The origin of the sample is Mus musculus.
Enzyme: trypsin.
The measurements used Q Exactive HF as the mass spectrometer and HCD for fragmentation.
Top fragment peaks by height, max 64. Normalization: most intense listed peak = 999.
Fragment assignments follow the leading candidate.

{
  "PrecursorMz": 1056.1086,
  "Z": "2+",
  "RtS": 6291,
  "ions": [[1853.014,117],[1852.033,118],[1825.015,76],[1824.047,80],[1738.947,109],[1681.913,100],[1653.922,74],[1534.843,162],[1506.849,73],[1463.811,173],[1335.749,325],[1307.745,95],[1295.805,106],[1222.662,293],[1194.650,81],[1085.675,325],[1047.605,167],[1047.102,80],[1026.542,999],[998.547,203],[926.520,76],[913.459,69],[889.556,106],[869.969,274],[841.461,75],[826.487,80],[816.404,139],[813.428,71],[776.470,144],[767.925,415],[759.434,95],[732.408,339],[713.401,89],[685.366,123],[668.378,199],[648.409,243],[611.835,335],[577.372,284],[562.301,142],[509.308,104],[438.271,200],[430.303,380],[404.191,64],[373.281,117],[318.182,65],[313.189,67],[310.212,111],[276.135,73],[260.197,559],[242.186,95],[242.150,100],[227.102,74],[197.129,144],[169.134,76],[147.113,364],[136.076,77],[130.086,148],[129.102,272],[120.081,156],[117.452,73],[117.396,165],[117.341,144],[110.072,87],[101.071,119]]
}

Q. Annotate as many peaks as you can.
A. [(101.07, "imm Q"), (120.08, "imm F"), (129.10, "y1-H2O+"), (130.09, "y1-NH3+"), (147.11, "y1+"), (169.13, "internal PV-CO"), (197.13, "internal PV"), (242.15, "internal IQ"), (242.19, "y2-H2O+"), (260.20, "y2+"), (276.14, "internal AFG"), (310.21, "internal IPV"), (313.19, "internal IQA"), (318.18, "internal FGI"), (373.28, "y3+"), (404.19, "internal QAFG"), (430.30, "y4+"), (438.27, "internal PVIQ"), (509.31, "internal PVIQA"), (562.30, "b11++"), (577.37, "y5+"), (611.84, "b12++"), (648.41, "y6+"), (668.38, "b13++"), (685.37, "b7+"), (732.41, "b14++"), (759.43, "y7-NH3+"), (767.93, "b15++"), (776.47, "y7+"), (816.40, "b8+"), (841.46, "b16++"), (869.97, "b17++"), (889.56, "y8+"), (913.46, "b9+"), (926.52, "b18++"), (998.55, "a10+"), (1026.54, "b10+"), (1047.10, "precursor-H2O++"), (1047.61, "precursor-H2O++ M+1"), (1085.68, "y10+"), (1222.66, "b12+"), (1295.81, "y12+"), (1307.75, "a13+"), (1335.75, "b13+"), (1463.81, "b14+"), (1506.85, "a15+"), (1534.84, "b15+"), (1653.92, "a16+"), (1681.91, "b16+"), (1738.95, "b17+"), (1852.03, "b18+")]

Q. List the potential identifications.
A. IGGATERMPIPVIQAFGILK (confidence 99%)

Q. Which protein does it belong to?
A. Fumarate hydratase, mitochondrial (Fh, P97807), residues 78 to 97.